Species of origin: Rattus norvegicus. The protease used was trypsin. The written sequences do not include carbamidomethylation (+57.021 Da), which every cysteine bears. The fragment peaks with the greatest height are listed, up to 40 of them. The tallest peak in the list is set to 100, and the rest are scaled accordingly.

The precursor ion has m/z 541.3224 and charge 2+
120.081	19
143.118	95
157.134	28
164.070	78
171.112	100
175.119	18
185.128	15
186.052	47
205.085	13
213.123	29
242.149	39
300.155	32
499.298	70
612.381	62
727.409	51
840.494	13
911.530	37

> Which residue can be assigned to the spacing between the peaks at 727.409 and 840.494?
The interval measures 113.085 and matches leucine or isoleucine (L/I), residue mass 113.084.

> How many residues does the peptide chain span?
11 residues.

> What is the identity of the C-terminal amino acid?
Arginine [R].

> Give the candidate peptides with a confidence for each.
AVAIDLPGLGR
Confidence in the match: 99%

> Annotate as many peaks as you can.
a2 (143.118) | internal AI-CO (157.134) | b2 (171.112) | y1 (175.119) | internal AI (185.128) | b3 (242.149) | internal AID (300.155) | y5 (499.298) | y6 (612.381) | y7 (727.409) | y8 (840.494) | y9 (911.530)

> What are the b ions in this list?
b2 and b3.

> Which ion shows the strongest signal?
The identity of the m/z 171.112 peak is b2: the first 2 residues (AV), charge 1+.

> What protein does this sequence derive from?
Putative protein-lysine deacylase ABHD14B (Abhd14b, Q6DGG1), residues 64 to 74.

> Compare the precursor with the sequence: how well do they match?
Computed m/z 541.3218, giving +1.0 ppm error.